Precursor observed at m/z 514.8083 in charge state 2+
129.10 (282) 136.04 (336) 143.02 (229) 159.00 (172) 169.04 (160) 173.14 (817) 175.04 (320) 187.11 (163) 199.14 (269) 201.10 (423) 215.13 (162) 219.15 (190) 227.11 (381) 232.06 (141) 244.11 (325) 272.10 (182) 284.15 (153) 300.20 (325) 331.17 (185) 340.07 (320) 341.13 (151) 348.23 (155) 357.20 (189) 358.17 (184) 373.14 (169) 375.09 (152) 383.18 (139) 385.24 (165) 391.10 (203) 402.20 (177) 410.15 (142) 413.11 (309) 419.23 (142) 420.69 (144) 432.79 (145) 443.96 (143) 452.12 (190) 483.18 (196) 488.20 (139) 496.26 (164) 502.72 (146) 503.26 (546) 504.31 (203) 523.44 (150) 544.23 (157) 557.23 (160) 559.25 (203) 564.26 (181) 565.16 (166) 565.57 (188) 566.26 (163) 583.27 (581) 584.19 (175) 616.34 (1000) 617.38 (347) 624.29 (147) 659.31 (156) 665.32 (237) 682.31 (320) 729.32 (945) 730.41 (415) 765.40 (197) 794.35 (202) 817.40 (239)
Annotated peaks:
y6 616.34
y7 729.32
y5 503.26
y7 isotope 730.41
y6 isotope 617.38
b3 300.20
y1 175.04
b4 413.11
y5 isotope 504.31
y3 331.17
a3 272.10
y4 402.20
a2 159.00
a4 or y4-NH3 385.24
b2 187.11
b2-H2O 169.04
y2 232.06
Match: ADILITAVGR
Assignment confidence: 0.90
Alternatives: EGLIDVVRK (prob. 0.05)
The fragments do not clearly separate these candidates.
Modified residues: none | Formula: C45H81N13O14 | Monoisotopic mass: 1027.6026 Da | Explained intensity: 36% | Precursor neutral mass: 1027.602 Da | Residues the ladder does not order: A1-D2

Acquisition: Sampled organism(s): Trichodesmium erythraeum IMS101. The sample: strain: IMS101. The digest was prepared with trypsin. Mass spectrometer: Orbitrap Fusion. Fragment masses are of low resolution, good to about 0.5 m/z.